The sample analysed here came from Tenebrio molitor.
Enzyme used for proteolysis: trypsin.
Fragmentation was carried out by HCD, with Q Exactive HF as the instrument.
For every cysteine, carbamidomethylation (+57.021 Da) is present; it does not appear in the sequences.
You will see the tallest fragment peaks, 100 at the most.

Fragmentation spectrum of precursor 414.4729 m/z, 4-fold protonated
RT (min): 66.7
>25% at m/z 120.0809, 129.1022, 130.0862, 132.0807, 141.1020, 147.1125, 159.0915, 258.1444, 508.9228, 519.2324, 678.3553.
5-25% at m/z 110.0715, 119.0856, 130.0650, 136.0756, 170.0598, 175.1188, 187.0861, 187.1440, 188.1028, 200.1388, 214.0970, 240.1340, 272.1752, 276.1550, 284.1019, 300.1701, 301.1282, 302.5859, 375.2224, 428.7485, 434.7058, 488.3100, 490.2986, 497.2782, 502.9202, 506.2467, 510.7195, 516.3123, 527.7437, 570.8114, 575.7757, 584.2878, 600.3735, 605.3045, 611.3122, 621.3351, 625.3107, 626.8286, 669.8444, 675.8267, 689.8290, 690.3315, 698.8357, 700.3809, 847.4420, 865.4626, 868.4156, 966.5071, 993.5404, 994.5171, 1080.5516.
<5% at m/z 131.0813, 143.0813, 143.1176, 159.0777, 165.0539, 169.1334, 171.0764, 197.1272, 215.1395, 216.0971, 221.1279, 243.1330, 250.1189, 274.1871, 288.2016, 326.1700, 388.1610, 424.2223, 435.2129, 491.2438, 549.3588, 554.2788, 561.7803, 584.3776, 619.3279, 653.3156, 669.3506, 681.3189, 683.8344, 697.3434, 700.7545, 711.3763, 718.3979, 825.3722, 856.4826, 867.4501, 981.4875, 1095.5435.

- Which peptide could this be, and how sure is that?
  LWNTFHRPDLVEK - 0.99

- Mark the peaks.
  147.1125: y1 +K; 276.1550: y2 +E; 375.2224: y3 +V; 488.3100: y4 +L; 700.3809: y6 +PD; 856.4826: y7 +R; 428.7485: y7++; 993.5404: y8 +H; 497.2782: y8++; 570.8114: y9++ +F; 621.3351: y10++ +T; 678.3553: y11++ +N; 300.1701: b2 +LW; 584.2878: b9++; 129.1022: y1-H2O; 130.0862: y1-NH3; 258.1444: y2-H2O; 669.3506: y11-H2O++; 669.8444: y11-NH3++; 575.7757: b9-NH3++; 272.1752: a2; 188.1028: int(NT-CO); 216.0971: int(NT); 301.1282: int(WN); 326.1700: int(PDL); 506.2467: int(HRPD); 554.2788: int(PDLVE); 110.0715: immonium H; 120.0809: immonium F; 159.0915: immonium W